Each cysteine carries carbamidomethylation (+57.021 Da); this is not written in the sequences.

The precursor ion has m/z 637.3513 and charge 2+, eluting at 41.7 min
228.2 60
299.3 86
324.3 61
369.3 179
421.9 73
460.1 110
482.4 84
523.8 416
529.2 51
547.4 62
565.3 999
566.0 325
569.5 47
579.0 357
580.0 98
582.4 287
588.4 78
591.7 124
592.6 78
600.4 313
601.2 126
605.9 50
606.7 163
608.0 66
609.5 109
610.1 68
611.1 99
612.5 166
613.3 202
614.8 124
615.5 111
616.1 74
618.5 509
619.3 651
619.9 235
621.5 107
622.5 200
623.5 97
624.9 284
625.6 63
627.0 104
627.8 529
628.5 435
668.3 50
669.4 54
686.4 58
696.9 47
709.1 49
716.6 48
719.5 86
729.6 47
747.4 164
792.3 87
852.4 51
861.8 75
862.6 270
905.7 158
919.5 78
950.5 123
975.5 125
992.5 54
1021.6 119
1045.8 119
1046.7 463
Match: VQALDQHLSTR(+6), 99%
Mods: a heavy SILAC label on R11; Share of listed intensity explained: 30%; Bonds covered: 8 of 10; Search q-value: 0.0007; From protein: Cysteine--tRNA ligase, cytoplasmic (Cars1, Q9ER72); Organism: Mus musculus; Measured neutral mass: 1272.688 Da
Fragment matches:
228.2	b_2
299.3	b_3
369.3	y_3
482.4	y_4
523.8	y_9^2+
619.3	y_5
628.5	parent-H2O^2+
729.6	y_6-H2O
747.4	y_6
792.3	b_7
862.6	y_7
905.7	b_8
975.5	y_8
992.5	b_9
1046.7	y_9

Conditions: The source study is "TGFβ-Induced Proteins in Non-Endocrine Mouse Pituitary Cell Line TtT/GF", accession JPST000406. Sampled organism(s): Mus musculus. Enzymatic digestion was performed using trypsin. The instrument in this experiment was LTQ Orbitrap. Low-resolution MS/MS; allow 0.5 m/z on fragment masses.